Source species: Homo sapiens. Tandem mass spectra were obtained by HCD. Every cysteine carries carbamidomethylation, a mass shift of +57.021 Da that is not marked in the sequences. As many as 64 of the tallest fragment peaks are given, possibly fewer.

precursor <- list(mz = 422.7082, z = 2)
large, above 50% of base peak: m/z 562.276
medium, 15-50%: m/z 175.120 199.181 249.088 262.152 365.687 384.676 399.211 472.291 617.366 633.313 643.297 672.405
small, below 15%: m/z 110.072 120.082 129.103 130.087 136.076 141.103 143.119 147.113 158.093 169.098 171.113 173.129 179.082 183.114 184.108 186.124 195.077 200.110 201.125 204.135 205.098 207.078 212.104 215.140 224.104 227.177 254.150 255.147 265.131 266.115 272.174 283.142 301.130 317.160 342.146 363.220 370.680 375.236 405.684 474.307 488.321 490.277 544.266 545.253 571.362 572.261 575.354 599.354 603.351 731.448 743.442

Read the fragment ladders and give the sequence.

Precursor neutral mass is 843.402 Da (m/z 422.7082, charge state 2+).

Take water plus a proton (19.018) as the start and read the y series from the C-terminus:
y1 175.120: +156.102 = R
y2 262.152: +87.032 = S
y3 399.211: +137.059 = H
y4 562.276: +163.065 = Y
y5 633.313: +71.037 = A
Final y -> MH+: 211.10 = tentatively N + P, order unknown

The b ladder begins at 1.007 (a proton) and is read from the N-terminus:
b2 212.104: +211.097 = tentatively N + P, order unknown
b3 283.142: +71.038 = A

That gives <211.097>AYHSR; these steps do not settle the rest.

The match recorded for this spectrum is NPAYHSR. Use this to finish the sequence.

211.097 = NP (calculated 211.096)
Its calculated mass is 843.399 Da, and the precursor gives 843.402.

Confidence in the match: near certain
Peaks accounted for: y4 = 562.276 | y5 = 633.313 | y1 = 175.120 | y3 = 399.211 | y2 = 262.152 | y6++ = 365.687 | b2-NH3 = 195.077 | b2 = 212.104 | internal YH = 301.130 | b3-NH3 = 266.115 | immonium H = 110.072 | a3 = 255.147 | immonium Y = 136.076 | internal PA-CO = 141.103 | internal PA = 169.098 | b3-H2O = 265.131 | a2 = 184.108 | y4-H2O = 544.266 | y1-NH3 = 158.093 | y4-NH3 = 545.253 | b3 = 283.142 | y5++ = 317.160